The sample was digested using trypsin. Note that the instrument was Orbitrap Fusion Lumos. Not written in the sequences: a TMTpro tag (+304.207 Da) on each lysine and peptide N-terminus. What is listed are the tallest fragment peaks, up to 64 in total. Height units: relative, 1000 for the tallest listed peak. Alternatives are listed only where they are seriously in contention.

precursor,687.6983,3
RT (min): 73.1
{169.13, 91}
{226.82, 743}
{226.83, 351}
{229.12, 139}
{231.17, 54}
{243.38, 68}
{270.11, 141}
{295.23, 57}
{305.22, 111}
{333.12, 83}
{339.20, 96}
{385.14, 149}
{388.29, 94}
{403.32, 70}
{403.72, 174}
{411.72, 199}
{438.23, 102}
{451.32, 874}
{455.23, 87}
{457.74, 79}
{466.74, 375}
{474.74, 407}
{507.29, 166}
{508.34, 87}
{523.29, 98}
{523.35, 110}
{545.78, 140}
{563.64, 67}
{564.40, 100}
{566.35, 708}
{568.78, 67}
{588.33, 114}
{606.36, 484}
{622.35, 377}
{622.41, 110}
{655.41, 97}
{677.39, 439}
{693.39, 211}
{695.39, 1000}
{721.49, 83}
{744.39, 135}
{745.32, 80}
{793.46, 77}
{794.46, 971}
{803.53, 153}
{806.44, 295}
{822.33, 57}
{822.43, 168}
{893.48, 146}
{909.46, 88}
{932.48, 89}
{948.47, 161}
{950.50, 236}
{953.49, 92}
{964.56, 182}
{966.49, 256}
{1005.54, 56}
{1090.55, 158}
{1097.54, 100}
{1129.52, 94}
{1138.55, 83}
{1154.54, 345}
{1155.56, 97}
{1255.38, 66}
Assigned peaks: 695.39 y3; 794.46 y4; 451.32 y1; 566.35 y2; 606.36 b3; 677.39 b4; 1154.54 b9; 806.44 b5; 950.50 b7; 964.56 y6; 507.29 b2; 1090.55 b9-CH4SO; 893.48 b6; 229.12 int(VE); 305.22 tag ion; 1097.54 b8; 932.48 b7-H2O
Leading candidate: MAVAESGM(ox)GIVEDK (prob. 0.80); or M(ox)AVAESGMGIVEDK (prob. 0.15)
Localization is not certain.
Precursor neutral mass: 2060.073 Da